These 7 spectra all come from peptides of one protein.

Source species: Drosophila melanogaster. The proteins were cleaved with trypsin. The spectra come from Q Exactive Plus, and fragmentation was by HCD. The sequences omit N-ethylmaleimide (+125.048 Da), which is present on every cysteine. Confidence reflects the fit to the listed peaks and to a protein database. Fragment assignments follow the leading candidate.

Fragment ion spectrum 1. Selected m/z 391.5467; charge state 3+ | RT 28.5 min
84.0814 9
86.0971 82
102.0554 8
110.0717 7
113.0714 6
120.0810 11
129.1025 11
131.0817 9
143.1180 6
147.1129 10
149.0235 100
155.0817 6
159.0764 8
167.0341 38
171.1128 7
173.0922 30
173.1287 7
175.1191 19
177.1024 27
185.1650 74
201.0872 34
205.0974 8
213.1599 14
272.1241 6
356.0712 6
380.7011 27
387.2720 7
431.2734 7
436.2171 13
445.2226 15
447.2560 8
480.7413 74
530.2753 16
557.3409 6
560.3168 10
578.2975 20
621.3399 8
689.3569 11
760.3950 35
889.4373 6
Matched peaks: 86.0971 imm(L/I), 480.7413 y8^2, 185.1650 a2, 760.3950 y6, 201.0872 internal AE, 173.0922 internal AE-CO, 380.7011 y6^2, 175.1191 y1, 530.2753 y9^2, 445.2226 y7^2, 213.1599 b2, 436.2171 y7-H2O^2, 689.3569 y5, 560.3168 y4, 84.0814 imm(K-NH3), 102.0554 imm(E), 171.1128 internal VA, 431.2734 y3, 889.4373 y7, 143.1180 internal VA-CO, 272.1241 internal AEA
Sequence: LVAEAEEQKR (very high)

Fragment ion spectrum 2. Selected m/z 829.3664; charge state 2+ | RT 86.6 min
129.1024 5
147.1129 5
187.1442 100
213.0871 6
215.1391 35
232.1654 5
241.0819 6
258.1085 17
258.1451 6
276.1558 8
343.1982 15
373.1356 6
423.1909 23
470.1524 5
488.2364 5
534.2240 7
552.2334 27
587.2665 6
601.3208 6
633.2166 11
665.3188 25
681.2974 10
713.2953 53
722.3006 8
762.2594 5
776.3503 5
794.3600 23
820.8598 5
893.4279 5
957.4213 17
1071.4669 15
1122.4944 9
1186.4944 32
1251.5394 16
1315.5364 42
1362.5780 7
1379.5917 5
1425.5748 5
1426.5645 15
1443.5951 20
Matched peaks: 187.1442 a2, 713.2953 y11-H2O^2, 1315.5364 y10, 215.1391 b2, 1186.4944 y9, 552.2334 y4, 665.3188 y5, 423.1909 y3, 794.3600 y6, 1443.5951 y11, 957.4213 y7, 258.1085 internal QE, 1251.5394 y10-CH4SO, 1071.4669 y8, 1426.5645 y11-NH3, 343.1982 b3, 1122.4944 y9-CH4SO, 722.3006 y11^2, 276.1558 y2, 534.2240 y4-H2O, 373.1356 internal QED, 258.1451 y2-H2O, 587.2665 b5, 601.3208 y5-CH4SO, 488.2364 y4-CH4SO, 820.8598 p-NH3^2, 1425.5748 y11-H2O, 776.3503 y6-H2O, 129.1024 y1-H2O, 893.4279 y7-CH4SO, 1379.5917 y11-CH4SO, 147.1129 y1
Sequence: TLQEDNYELEM[Oxidation]EK (very high)

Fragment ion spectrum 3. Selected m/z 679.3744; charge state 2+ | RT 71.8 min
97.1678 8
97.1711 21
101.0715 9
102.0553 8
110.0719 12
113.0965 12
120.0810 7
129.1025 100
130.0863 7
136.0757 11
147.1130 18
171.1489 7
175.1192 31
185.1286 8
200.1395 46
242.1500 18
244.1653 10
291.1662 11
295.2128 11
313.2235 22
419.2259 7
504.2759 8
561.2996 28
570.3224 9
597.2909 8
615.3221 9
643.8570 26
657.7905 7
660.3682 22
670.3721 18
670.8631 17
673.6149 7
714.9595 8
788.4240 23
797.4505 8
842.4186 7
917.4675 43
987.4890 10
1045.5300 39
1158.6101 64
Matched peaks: 1158.6101 y10, 200.1395 b2, 917.4675 y8, 1045.5300 y9, 175.1192 y1, 561.2996 y5, 643.8570 y11^2, 788.4240 y7, 313.2235 b3, 660.3682 y6, 242.1500 internal LQ, 670.3721 p-H2O^2, 670.8631 p-NH3^2, 295.2128 b3-H2O, 570.3224 b5, 101.0715 imm(Q), 504.2759 y4, 797.4505 b7, 102.0553 imm(E), 419.2259 b8-NH3^2
Sequence: AKLQEQVGSLER (very high)

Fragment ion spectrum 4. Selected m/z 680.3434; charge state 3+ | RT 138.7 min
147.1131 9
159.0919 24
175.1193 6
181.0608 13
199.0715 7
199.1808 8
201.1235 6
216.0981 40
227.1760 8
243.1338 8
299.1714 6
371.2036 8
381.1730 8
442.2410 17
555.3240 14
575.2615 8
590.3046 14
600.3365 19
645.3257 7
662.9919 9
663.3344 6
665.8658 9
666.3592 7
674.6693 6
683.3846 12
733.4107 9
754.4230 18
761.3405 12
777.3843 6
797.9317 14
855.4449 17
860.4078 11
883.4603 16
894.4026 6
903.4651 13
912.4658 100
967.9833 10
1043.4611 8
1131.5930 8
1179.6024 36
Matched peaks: 912.4658 y16^2, 216.0981 b2, 1179.6024 y11-NH3, 754.4230 y7, 855.4449 y15^2, 442.2410 y4, 883.4603 y8, 590.3046 y11-NH3^2, 555.3240 y5, 797.9317 y14^2, 903.4651 y16-H2O^2, 683.3846 y6, 967.9833 y17-NH3^2, 733.4107 y13^2, 147.1131 y1, 371.2036 y3, 243.1338 internal EL, 199.0715 b2-NH3, 666.3592 y6-NH3, 674.6693 p-NH3^3
Sequence: SQNDELRAEIEAQIASHK (very high)

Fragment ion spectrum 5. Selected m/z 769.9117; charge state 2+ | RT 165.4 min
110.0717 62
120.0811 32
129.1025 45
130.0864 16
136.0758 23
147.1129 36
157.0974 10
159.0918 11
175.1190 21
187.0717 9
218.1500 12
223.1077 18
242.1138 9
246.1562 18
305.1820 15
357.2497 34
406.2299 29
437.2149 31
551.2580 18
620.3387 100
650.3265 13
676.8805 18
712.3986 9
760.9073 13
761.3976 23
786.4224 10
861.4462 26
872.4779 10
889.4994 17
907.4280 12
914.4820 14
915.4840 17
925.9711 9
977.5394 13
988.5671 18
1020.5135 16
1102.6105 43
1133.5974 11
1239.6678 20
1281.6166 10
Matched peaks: 620.3387 y11^2, 110.0717 imm(H), 129.1025 y1-H2O, 1102.6105 y10, 147.1129 y1, 437.2149 b4, 406.2299 y4, 761.3976 p-NH3^2, 1239.6678 y11, 988.5671 y9, 676.8805 y12^2, 551.2580 b5, 889.4994 y8, 130.0864 y1-NH3, 1020.5135 b9, 305.1820 y3, 650.3265 b6, 760.9073 p-H2O^2, 218.1500 y2, 907.4280 b8, 1133.5974 b10, 872.4779 y8-NH3, 712.3986 y13^2, 187.0717 b2
Sequence: DAIHNVQELITSAK (very high)

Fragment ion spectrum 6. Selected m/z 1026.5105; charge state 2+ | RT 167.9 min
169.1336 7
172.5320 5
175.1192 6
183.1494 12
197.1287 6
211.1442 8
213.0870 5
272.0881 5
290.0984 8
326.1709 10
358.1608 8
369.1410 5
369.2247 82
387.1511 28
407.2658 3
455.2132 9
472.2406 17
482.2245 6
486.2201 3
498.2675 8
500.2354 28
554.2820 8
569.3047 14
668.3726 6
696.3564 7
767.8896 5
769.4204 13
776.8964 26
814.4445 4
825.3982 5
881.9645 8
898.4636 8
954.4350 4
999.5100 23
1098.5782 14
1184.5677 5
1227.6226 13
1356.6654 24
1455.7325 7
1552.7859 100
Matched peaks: 1552.7859 y14, 369.2247 y3, 387.1511 b4, 500.2354 b5, 776.8964 y14^2, 1356.6654 y12, 999.5100 y9, 472.2406 a5, 1098.5782 y10, 569.3047 y5, 769.4204 y7, 1227.6226 y11, 183.1494 internal PL-CO, 326.1709 internal DPL, 455.2132 internal PVEE, 211.1442 internal PL, 358.1608 internal VEE, 881.9645 y16^2, 290.0984 b3, 898.4636 y8, 498.2675 y4, 554.2820 internal PVEEV, 696.3564 b7, 1455.7325 y13, 169.1336 internal PV-CO, 668.3726 y6, 175.1192 y1, 482.2245 b5-H2O, 197.1287 internal PV, 272.0881 b3-H2O, 369.1410 b4-H2O, 767.8896 y14-H2O^2, 825.3982 b8, 213.0870 internal DP, 954.4350 b9, 407.2658 internal PLPV
Sequence: SSDPLPVEEVTETVAEPPR (very high)

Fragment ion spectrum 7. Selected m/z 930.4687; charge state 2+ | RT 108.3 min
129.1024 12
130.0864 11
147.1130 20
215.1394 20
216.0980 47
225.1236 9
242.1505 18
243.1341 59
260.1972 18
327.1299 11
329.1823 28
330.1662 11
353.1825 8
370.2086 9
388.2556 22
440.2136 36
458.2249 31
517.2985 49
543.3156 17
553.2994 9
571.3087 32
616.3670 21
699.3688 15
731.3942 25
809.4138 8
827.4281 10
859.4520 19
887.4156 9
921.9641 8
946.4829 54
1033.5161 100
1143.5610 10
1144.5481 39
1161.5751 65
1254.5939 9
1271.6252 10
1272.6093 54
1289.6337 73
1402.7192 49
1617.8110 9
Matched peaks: 1033.5161 y9, 1289.6337 y11, 1161.5751 y10, 243.1341 b2, 946.4829 y8, 1272.6093 y11-NH3, 1402.7192 y12, 517.2985 y4, 216.0980 internal SQ, 1144.5481 y10-NH3, 440.2136 b4-H2O, 571.3087 b5, 458.2249 b4, 329.1823 internal SQL, 731.3942 y6, 388.2556 y3, 616.3670 y5, 215.1394 a2, 147.1130 y1, 859.4520 y7, 260.1972 y2, 242.1505 internal QL, 543.3156 a5, 699.3688 b6, 129.1024 y1-H2O, 330.1662 b3, 130.0864 y1-NH3, 827.4281 b7, 1143.5610 y10-H2O, 1271.6252 y11-H2O, 553.2994 b5-H2O, 1617.8110 y14, 370.2086 internal QLQ, 225.1236 b2-H2O, 921.9641 p-NH3^2, 809.4138 y14^2
Sequence: LESQLQQSSQDVEQLK (very high)

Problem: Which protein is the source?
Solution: Transport and Golgi organization protein 1 (Tango1, Q9VMA7).

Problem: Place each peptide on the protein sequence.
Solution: SSDPLPVEEVTETVAEPPR (392-410), LVAEAEEQKR (506-515), AKLQEQVGSLER (887-898), TLQEDNYELEMEK (979-991), DAIHNVQELITSAK (1061-1074), LESQLQQSSQDVEQLK (1103-1118), SQNDELRAEIEAQIASHK (1186-1203).

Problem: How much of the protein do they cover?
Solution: Coverage: 102 of 1430 residues, 7%.